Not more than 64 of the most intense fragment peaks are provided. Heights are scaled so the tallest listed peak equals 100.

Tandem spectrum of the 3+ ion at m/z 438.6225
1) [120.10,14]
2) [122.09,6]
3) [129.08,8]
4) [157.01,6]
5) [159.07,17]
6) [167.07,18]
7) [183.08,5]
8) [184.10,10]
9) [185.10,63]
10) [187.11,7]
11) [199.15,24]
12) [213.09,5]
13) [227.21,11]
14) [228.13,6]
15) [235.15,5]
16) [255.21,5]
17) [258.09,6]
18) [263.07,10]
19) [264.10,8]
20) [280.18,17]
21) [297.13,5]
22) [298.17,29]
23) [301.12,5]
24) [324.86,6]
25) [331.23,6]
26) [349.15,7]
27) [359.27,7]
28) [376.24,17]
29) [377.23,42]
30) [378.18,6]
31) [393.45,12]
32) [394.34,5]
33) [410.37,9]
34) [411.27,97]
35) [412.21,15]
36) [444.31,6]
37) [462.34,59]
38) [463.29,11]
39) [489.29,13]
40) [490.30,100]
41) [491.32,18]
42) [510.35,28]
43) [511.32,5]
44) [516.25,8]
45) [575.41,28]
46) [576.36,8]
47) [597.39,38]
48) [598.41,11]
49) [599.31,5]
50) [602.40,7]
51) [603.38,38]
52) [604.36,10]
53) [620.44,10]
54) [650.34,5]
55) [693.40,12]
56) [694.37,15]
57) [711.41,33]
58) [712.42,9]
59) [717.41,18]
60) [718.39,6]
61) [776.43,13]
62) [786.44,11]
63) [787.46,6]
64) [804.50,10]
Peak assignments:
* 185.10 = y1 +R(+10.01)
* 298.17 = y2 +L
* 411.27 = y3 +L
* 510.35 = y4 +V
* 597.39 = y5 +S
* 711.41 = y6 +N
* 377.23 = b3 +R(+10.01)PL
* 490.30 = b4 +L
* 603.38 = b5 +L
* 717.41 = b6 +N
* 804.50 = b7 +S
* 167.07 = y1-H2O
* 280.18 = y2-H2O
* 693.40 = y6-H2O
* 694.37 = y6-NH3
* 786.44 = b7-H2O
* 349.15 = a3
* 462.34 = a4
* 378.18 = b3 13C
* 412.21 = y3 13C
* 491.32 = b4 13C
* 511.32 = y4 13C
* 598.41 = y5 13C
* 604.36 = b5 13C
* 712.42 = y6 13C
* 718.39 = b6 13C
Candidate: R(+10.01)PLLLNSVLLR(+10.01)
Probability: 99%
Next best: none
Mods: a heavy SILAC label on R1 and a heavy SILAC label on R11
Precursor error: -0.1 ppm
Bond coverage: 8 of 10
From protein: Pre-mRNA-splicing factor SYF1 (XAB2, Q9HCS7)
Protein's organism: Homo sapiens
Neutral mass: 1312.846 Da
Order not shown by the fragments: R1-L3

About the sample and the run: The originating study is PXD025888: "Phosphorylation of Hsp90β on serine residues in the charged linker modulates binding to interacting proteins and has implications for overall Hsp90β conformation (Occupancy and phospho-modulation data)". The sample was sourced from Homo sapiens. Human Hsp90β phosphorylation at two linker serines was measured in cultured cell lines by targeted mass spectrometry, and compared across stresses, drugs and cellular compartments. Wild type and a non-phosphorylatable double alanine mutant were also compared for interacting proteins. Measurements were performed with Orbitrap Fusion as the instrument. Fragment masses are of low resolution, good to about 0.5 m/z.